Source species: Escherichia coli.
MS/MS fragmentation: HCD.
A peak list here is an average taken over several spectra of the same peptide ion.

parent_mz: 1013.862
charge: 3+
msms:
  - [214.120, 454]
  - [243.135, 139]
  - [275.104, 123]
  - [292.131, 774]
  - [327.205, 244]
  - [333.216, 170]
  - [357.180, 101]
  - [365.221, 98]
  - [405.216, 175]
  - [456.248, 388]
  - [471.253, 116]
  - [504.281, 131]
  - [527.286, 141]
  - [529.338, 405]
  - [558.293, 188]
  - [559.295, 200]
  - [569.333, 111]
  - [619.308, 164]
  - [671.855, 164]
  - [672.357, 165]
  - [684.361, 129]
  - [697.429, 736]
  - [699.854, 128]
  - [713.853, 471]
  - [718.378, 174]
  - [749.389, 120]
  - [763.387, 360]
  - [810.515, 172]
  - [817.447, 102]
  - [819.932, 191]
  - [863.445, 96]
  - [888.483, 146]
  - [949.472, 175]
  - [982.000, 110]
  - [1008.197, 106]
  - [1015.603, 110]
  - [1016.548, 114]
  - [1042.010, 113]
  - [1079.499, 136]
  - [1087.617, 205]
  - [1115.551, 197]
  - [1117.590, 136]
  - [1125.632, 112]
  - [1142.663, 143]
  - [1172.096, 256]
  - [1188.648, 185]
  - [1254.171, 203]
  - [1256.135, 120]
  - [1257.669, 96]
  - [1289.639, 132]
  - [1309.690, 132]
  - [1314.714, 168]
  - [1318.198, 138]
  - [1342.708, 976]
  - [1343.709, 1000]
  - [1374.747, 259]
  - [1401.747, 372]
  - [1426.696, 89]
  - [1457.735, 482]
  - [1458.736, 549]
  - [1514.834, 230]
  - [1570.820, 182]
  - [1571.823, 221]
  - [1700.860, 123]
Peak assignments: 275.104 -> b2-NH3; 292.131 -> b2; 333.216 -> y3; 365.221 -> internal-PAPV; 405.216 -> b3; 529.338 -> y5; 697.429 -> y7; 713.853 -> b12++; 763.387 -> b13++; 810.515 -> y8; 819.932 -> b14++; 863.445 -> b15++; 949.472 -> b17++; 1008.197 -> precursor-NH3+++; 1042.010 -> b19++; 1079.499 -> b9; 1087.617 -> y21++; 1115.551 -> b20++; 1125.632 -> y11-NH3; 1142.663 -> y11; 1172.096 -> b21++; 1188.648 -> y23++; 1254.171 -> y24++; 1256.135 -> b23++; 1289.639 -> b11; 1309.690 -> y25-NH3++; 1314.714 -> y13; 1318.198 -> y25++; 1374.747 -> y26++; 1401.747 -> y14; 1426.696 -> b12; 1514.834 -> y15
Match: YQLQMSDGRPLHVISGDQGFLPAPVSVK (99%)
Calculated mass: 3038.5648 Da; Cleavages seen: 17 of 27